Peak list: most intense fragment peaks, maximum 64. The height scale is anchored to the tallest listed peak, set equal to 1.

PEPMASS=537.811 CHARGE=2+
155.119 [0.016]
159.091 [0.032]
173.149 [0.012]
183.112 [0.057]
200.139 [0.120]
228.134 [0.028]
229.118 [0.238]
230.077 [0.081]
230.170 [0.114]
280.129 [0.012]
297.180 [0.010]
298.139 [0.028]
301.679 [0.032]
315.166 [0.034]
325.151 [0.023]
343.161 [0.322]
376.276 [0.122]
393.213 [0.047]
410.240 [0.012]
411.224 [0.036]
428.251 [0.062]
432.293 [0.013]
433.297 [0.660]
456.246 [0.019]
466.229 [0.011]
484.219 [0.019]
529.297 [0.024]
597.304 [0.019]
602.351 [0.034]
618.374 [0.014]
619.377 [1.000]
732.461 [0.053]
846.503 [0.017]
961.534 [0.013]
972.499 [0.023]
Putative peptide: LDNIWGK[TMT6plex] (99%)
Formula: C47[13C]4H80N11[15N]O13; Calculated mass: 1073.6072 Da; Bonds covered: 6 of 6; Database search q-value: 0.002; Neutral mass: 1073.607 Da; Residues the ladder does not order: none
Marked peaks: 159.09 = Imm-W; 200.14 = internal NI-CO; 228.13 = internal NI; 229.12 = b2; 230.08 = internal DN; 230.17 = whole tag; 315.17 = a3; 325.15 = b3-H2O; 343.16 = b3; 376.28 = y1; 428.25 = a4; 433.30 = y2; 456.25 = b4; 529.30 = p-NH3^2+; 602.35 = y3-NH3; 619.38 = y3; 732.46 = y4; 846.50 = y5; 961.53 = y6

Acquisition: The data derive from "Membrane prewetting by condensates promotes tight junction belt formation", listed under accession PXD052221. Source species: Canis lupus familiaris. Conditions of this sample: strain: MDCK-II. The sample was digested using trypsin. For these measurements the instrument was Orbitrap Fusion Lumos.